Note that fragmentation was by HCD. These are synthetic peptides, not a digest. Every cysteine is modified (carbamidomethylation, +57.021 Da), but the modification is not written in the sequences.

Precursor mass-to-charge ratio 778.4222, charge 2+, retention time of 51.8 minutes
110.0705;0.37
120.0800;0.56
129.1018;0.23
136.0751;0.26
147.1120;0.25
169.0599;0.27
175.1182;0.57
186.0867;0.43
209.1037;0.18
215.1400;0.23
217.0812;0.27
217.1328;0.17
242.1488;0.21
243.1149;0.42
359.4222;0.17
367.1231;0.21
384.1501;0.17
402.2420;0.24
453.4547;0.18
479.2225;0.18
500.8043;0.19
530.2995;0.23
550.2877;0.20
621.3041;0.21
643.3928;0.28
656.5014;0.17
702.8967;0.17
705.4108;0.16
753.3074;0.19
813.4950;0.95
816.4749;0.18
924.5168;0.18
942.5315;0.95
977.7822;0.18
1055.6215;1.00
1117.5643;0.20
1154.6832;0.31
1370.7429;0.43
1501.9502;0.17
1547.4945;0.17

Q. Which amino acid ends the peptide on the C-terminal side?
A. Arginine (R)

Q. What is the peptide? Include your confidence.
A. GQSEVLEGLLQQVR (99%)

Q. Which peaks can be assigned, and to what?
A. 1055.6215 is y9; 942.5315 is y8; 813.4950 is y7; 175.1182 is y1; 1370.7429 is y12; 186.0867 is b2; 1154.6832 is y10; 643.3928 is y5; 217.0812 is int. SE; 169.0599 is b2-NH3; 402.2420 is y3; 530.2995 is y4; 242.1488 is int. LQ; 924.5168 is y8-H2O; 384.1501 is b4-H2O

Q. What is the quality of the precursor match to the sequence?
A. Compared with the calculated m/z (778.4256), the error amounts to -4.3 ppm.

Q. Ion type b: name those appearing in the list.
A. b2.

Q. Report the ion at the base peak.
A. The ion observed at m/z 1055.6215 is y9. It represents the last 9 residues (LEGLLQQVR), charge 1+.